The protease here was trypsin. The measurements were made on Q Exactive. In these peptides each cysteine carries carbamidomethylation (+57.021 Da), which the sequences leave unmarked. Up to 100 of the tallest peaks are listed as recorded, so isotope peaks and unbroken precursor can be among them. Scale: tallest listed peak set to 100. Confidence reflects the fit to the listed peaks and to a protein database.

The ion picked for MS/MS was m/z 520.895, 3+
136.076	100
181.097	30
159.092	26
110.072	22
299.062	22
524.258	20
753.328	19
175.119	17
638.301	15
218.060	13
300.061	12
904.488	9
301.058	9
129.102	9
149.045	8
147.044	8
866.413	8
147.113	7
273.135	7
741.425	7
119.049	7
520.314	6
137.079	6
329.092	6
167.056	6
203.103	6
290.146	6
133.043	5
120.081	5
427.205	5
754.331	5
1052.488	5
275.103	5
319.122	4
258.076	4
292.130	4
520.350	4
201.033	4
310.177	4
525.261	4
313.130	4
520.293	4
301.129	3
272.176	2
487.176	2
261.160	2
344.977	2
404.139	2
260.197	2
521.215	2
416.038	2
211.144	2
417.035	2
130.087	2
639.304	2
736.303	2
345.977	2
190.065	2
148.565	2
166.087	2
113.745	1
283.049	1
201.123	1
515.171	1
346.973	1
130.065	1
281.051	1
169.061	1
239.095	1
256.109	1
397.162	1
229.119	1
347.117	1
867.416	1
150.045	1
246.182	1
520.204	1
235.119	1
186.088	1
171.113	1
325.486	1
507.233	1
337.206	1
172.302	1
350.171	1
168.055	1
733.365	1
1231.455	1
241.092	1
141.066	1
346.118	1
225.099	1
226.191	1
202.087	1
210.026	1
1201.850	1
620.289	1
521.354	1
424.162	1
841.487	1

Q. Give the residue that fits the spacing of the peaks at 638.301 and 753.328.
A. The gap is 115.027, which matches aspartate (D), residue mass 115.027.

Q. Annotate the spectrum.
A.
mz,ion
175.119,y1
290.146,y2
427.205,y3
524.258,y4
638.301,y5
753.328,y6
866.413,y7
1052.488,y8
292.130,b2
507.233,y4-NH3
736.303,y6-NH3
275.103,b2-NH3
186.088,internal QG
190.065,internal GC-CO
201.123,internal ID-CO
218.060,internal GC
229.119,internal ID
235.119,internal PH
319.122,internal CW-CO
346.118,internal QGC
347.117,internal CW
404.139,internal GCW
110.072,immonium H
133.043,immonium C(cam)
136.076,immonium Y
159.092,immonium W
137.079,immonium Y iso1
525.261,y4 iso1
639.304,y5 iso1
754.331,y6 iso1
867.416,y7 iso1

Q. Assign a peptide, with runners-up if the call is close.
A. YQGCWIDNPHN[+0.9840]R (0.99)

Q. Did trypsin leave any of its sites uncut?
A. There are none.

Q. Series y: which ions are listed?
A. y1, y2, y3, y4, y5, y6, y7 and y8.